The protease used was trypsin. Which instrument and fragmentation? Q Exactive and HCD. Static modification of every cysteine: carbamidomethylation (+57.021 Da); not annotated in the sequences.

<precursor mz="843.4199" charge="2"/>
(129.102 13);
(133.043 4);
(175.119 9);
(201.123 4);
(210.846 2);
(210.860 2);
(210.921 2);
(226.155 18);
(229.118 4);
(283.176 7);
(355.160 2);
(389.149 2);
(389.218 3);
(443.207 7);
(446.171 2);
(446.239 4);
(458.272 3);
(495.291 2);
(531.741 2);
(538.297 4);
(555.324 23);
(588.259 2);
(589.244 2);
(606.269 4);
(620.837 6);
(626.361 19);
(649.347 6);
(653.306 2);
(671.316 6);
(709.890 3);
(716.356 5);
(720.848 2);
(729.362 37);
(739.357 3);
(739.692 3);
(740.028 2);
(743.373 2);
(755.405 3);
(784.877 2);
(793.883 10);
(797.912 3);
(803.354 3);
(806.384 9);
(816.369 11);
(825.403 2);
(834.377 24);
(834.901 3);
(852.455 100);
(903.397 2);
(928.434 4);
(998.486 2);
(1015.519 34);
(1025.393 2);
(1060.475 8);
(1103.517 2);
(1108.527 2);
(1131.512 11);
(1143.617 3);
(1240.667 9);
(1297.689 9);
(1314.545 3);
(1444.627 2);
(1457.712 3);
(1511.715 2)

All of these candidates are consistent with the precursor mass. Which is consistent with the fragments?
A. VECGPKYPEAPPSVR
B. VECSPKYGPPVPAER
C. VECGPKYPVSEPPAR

(A)

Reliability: confident
Explained peaks: 175.119 -> y1, 458.272 -> y4, 555.324 -> y5, 626.361 -> y6, 755.405 -> y7, 852.455 -> y8, 1015.519 -> y9, 1143.617 -> y10, 1240.667 -> y11, 620.837 -> y11++, 1297.689 -> y12, 649.347 -> y12++, 1457.712 -> y13, 729.362 -> y13++, 793.883 -> y14++, 229.118 -> b2, 389.149 -> b3, 446.171 -> b4, 671.316 -> b6, 834.377 -> b7, 1060.475 -> b9, 1131.512 -> b10, 1511.715 -> b14, 538.297 -> y5-NH3, 998.486 -> y9-NH3, 720.848 -> y13-NH3++, 784.877 -> y14-H2O++, 653.306 -> b6-H2O, 816.369 -> b7-H2O, 606.269 -> b11-NH3++, 201.123 -> a2, 806.384 -> a7, 1103.517 -> a10, 834.901 -> p-NH3++, 226.155 -> internal-PK, 283.176 -> internal-GPK, 389.218 -> internal-PKY, 443.207 -> internal-CGPK, 446.239 -> internal-GPKY, 133.043 -> imm. C(cam)